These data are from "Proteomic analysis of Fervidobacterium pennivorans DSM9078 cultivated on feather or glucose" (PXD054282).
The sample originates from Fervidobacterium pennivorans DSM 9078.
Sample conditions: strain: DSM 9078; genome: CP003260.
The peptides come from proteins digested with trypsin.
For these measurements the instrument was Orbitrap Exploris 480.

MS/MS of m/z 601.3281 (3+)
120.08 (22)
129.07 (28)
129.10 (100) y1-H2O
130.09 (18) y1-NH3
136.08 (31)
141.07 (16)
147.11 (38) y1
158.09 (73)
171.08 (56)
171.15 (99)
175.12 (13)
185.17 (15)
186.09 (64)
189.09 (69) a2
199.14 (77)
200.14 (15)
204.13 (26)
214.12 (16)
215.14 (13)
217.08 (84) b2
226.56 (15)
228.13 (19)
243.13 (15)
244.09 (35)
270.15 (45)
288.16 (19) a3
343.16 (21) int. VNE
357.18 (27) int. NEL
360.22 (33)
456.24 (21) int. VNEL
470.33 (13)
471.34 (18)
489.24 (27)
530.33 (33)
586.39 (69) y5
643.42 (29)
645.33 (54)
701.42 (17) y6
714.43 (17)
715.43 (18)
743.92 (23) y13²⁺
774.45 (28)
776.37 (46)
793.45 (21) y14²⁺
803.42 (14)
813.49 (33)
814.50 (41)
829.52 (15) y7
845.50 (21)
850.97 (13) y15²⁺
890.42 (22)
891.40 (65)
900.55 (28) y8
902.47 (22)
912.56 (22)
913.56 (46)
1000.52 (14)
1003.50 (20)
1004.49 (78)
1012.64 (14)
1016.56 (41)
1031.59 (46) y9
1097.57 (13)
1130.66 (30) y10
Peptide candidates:
#1 TDVNELVMAKDPLTKK, firm, 99%
Modifications: none
Theoretical neutral mass: 1800.9655 Da
Mass error: -1.7 ppm
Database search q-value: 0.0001
From protein: Maltose-binding periplasmic protein (Ferpe_0984, H9UC51)
Protein's organism: Fervidobacterium pennivorans
Precursor neutral mass: 1800.962 Da
Order not shown by the fragments: N4-L6, P12-K15
Likely co-fragmented peptide: NAGNAMLGIGVGK/2 at m/z 601.32, with b2 (186.09); y2 (204.13); y4 (360.22); y6 (530.33); y7 (643.42); y8 (774.45); y9 (845.50); y11 (1016.56)